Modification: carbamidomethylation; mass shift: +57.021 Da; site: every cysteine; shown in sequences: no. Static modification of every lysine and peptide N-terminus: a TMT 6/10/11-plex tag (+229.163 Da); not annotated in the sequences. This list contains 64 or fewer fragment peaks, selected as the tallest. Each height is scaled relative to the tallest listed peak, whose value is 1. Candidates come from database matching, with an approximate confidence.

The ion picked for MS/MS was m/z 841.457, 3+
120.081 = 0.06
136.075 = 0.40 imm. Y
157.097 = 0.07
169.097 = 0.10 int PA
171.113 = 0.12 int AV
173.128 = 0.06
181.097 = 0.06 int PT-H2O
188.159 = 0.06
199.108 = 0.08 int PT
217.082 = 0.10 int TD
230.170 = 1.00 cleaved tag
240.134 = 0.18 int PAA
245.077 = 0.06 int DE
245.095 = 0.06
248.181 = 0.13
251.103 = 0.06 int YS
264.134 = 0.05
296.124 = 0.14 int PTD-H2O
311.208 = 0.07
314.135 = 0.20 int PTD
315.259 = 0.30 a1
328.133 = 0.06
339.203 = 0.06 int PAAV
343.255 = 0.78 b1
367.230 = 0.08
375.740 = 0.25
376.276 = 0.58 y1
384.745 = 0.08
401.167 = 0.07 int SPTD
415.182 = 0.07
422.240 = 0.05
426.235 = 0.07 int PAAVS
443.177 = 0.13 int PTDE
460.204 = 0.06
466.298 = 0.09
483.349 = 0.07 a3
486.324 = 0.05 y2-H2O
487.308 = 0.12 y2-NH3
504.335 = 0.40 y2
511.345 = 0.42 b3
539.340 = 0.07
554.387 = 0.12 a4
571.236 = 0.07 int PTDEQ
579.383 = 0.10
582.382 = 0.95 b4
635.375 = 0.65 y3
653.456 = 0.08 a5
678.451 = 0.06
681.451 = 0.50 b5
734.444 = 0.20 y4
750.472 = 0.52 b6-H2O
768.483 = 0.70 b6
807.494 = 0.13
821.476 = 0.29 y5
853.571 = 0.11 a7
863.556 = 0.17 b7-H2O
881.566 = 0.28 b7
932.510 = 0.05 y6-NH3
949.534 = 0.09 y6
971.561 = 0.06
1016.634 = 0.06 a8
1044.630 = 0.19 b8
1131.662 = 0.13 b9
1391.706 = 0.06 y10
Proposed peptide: LPAAVSLYSPTDEQSVMQK
Confidence: confident, 99%
Elemental formula: C106[13C]8H186N24[15N]2O35S
Monoisotopic mass: 2521.3504 Da
Bonds covered: 14 of 18
Protein match: Protein piccolo (Pclo, Q9JKS6)
Taxon: Rattus norvegicus
Observed mass: 2521.349 Da

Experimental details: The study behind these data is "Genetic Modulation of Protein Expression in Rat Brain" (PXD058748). organism=Rattus norvegicus. Conditions of this sample: material: whole brain. Digestion of the proteins employed trypsin. Note that the data were acquired on Orbitrap Fusion with HCD fragmentation.